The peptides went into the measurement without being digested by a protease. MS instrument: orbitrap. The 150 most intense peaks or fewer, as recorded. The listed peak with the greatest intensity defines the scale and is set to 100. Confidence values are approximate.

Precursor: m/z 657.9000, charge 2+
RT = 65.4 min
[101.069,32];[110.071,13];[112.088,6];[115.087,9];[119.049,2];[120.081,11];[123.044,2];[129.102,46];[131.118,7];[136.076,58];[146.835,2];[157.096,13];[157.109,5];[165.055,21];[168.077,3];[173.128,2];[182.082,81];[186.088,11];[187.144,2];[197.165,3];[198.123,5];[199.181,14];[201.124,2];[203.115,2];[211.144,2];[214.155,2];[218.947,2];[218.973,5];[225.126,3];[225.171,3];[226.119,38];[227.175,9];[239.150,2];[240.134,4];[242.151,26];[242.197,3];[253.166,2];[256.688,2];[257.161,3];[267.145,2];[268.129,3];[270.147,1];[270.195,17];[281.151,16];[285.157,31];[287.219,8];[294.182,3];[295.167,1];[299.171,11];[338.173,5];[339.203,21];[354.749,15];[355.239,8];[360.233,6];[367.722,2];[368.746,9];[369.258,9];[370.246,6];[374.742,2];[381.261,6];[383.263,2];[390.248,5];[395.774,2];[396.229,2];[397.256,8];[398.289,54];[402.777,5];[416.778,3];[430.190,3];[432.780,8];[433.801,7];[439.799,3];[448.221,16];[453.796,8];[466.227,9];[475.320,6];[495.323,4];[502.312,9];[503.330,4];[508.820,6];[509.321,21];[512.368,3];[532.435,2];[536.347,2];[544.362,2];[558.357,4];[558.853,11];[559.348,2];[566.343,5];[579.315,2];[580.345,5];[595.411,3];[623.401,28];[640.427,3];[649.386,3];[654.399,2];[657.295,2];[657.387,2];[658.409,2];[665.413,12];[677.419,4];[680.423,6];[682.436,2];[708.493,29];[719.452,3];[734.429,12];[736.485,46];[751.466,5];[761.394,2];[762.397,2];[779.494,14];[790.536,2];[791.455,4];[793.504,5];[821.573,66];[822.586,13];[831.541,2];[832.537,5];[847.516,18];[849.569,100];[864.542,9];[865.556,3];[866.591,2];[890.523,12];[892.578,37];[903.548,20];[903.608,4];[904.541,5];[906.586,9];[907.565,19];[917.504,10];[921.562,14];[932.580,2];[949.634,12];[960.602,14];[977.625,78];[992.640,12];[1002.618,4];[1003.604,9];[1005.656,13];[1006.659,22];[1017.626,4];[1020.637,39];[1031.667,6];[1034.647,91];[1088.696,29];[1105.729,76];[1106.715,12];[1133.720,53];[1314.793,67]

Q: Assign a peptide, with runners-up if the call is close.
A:
1. RLKPQLLQGVY (prob. 99%)

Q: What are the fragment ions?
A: [(112.09, "imm. R-NH3"), (136.08, "imm. Y"), (182.08, "y1"), (242.20, "a2"), (253.17, "b2-NH3"), (270.20, "b2"), (281.15, "y2"), (285.16, "QGV internal"), (299.17, "LQG internal"), (338.17, "y3"), (339.20, "PQL internal"), (360.23, "b6-NH3²⁺"), (368.75, "b6²⁺"), (381.26, "b3-NH3"), (398.29, "b3"), (416.78, "b7-NH3²⁺"), (448.22, "y4-H2O"), (466.23, "y4"), (508.82, "b9-H2O²⁺"), (509.32, "b9-NH3²⁺"), (558.36, "b10-H2O²⁺"), (558.85, "b10-NH3²⁺"), (579.32, "y5"), (580.35, "PQLLQ internal"), (623.40, "b5"), (649.39, "precursor-NH3²⁺"), (708.49, "a6"), (719.45, "b6-NH3"), (736.49, "b6"), (821.57, "a7"), (832.54, "b7-NH3"), (849.57, "b7"), (917.50, "y8"), (949.63, "a8"), (960.60, "b8-NH3"), (977.63, "b8"), (1006.66, "a9"), (1017.63, "b9-NH3"), (1034.65, "b9"), (1105.73, "a10"), (1133.72, "b10"), (1314.79, "precursor")]

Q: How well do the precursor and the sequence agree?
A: The computed m/z is 657.8983; the error is therefore +2.7 ppm.

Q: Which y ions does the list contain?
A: y1, y2, y3, y4, y5 and y8.

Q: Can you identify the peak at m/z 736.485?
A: For m/z 736.485, the assignment is b6: the first 6 residues (RLKPQL), charge 1+.

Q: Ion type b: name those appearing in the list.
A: b2, b3, b5, b6, b7, b8, b9 and b10.